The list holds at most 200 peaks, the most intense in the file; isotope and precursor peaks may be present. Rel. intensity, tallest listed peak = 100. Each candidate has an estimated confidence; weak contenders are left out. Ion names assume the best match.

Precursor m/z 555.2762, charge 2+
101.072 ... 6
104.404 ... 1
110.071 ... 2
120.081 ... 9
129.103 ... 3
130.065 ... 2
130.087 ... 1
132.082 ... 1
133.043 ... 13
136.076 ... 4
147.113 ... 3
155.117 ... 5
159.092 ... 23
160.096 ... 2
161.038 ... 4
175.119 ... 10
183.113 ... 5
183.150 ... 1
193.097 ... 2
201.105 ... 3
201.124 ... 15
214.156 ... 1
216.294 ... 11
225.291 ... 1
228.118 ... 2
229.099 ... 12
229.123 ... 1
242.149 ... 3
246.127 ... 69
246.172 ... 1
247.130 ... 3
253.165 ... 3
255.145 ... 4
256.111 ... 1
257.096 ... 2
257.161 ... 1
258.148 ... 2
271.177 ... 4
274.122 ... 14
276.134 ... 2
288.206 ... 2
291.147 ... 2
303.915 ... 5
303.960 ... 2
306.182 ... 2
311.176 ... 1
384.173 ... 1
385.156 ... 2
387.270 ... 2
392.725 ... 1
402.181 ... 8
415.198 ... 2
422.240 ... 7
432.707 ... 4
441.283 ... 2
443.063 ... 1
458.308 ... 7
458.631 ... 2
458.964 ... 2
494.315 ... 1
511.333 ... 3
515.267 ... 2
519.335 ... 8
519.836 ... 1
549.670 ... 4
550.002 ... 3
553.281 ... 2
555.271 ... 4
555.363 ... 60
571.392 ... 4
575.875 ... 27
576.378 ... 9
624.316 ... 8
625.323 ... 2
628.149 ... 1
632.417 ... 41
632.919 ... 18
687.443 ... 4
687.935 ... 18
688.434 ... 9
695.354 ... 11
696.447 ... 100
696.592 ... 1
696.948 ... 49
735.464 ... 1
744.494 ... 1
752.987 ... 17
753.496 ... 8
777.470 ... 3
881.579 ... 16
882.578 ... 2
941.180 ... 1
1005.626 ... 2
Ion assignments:
y1 +K: 147.11
y3 +FQ: 422.24
y4 +M: 553.28
y5 +A: 624.32
y6 +A: 695.35
b3 +DLW: 415.20
y1-H2O: 129.10
y1-NH3: 130.09
y2-H2O: 257.16
y2-NH3: 258.15
y7-NH3^2: 432.71
a2: 201.12
Imm-Q: 101.07
Imm-F: 120.08
Imm-W: 159.09
Imm-W 13C: 160.10
y5 13C: 625.32
Best match: DLWAAMFQK 99%
Formula: C52H76N12O13S
Theoretical neutral mass: 1108.5376 Da
Mass error: +0.3 ppm
Intensity explained: 14%
Species: Mus musculus
Order not shown by the fragments: D1-W3, F7-Q8
Probably co-isolated: C[Carbamidomethyl]LQLLRPGGVLAVLR, 3+, precursor 555.67. Ions: y1 175.12, b2 274.12, y2 288.21, y3 387.27, b3 402.18, y4 458.31, b4 515.27, y5 571.39

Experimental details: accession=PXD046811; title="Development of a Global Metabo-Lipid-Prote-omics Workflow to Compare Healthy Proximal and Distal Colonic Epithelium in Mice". The sample originates from Mus musculus. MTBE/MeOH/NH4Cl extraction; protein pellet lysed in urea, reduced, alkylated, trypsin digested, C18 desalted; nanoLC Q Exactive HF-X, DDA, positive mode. Conditions of this sample: genotype: wild type; health: healthy. Proteolysis: trypsin. Instrument: Q Exactive HF-X (fragmentation by HCD).